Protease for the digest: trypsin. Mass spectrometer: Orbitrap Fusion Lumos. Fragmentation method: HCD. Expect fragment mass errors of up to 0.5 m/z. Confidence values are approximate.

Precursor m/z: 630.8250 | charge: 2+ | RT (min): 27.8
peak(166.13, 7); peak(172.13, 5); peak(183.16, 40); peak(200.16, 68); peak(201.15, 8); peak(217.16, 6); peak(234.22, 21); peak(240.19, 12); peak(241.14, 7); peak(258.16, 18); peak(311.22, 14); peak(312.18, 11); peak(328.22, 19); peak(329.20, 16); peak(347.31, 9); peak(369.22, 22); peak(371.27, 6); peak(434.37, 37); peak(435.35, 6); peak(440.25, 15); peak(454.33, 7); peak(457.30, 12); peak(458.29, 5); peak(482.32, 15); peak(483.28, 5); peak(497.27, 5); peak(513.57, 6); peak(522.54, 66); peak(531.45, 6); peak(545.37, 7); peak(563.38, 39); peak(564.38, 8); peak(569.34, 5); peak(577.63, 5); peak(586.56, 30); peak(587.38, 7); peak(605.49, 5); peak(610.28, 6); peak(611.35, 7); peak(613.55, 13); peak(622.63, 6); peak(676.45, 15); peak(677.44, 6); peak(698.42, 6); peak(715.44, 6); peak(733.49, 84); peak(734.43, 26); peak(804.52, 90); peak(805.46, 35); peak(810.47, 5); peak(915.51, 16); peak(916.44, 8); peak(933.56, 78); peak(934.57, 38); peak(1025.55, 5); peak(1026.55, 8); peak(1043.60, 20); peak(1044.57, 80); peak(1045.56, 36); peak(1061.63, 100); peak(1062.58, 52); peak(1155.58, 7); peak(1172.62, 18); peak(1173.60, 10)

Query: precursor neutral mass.
Take the m/z, subtract 1.00728, multiply what remains by 2, and you get 1259.635 Da.

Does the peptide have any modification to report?
No modification to report.

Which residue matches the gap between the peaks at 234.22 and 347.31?
Spacing 113.09 -> leucine or isoleucine (L/I), residue mass 113.08.

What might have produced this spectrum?
AQQEAGLESLSK [99%]

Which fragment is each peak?
234.22 y2+ +SK, 347.31 y3+ +L, 434.37 y4+ +S, 563.38 y5+ +E, 676.45 y6+ +L, 733.49 y7+ +G, 804.52 y8+ +A, 933.56 y9+ +E, 1061.63 y10+ +Q, 531.45 y10++, 200.16 b2+ +AQ, 328.22 b3+ +Q, 457.30 b4+ +E, 698.42 b7+ +AGL, 217.16 y2-NH3+, 545.37 y5-H2O+, 715.44 y7-H2O+, 915.51 y9-H2O+, 1043.60 y10-H2O+, 1044.57 y10-NH3+, 1172.62 y11-NH3+, 586.56 y11-H2O++, 183.16 b2-NH3+, 311.22 b3-NH3+, 440.25 b4-NH3+, 810.47 b8-NH3+, 172.13 a2+, 435.35 y4+ 13C, 564.38 y5+ 13C, 677.44 y6+ 13C, 734.43 y7+ 13C, 805.46 y8+ 13C, 934.57 y9+ 13C, 1045.56 y10-NH3+ 13C, 1062.58 y10+ 13C, 1173.60 y11-NH3+ 13C

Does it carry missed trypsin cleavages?
No.

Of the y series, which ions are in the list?
y2, y3, y4, y5, y6, y7, y8, y9 and y10.

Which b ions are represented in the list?
b2, b3, b4 and b7.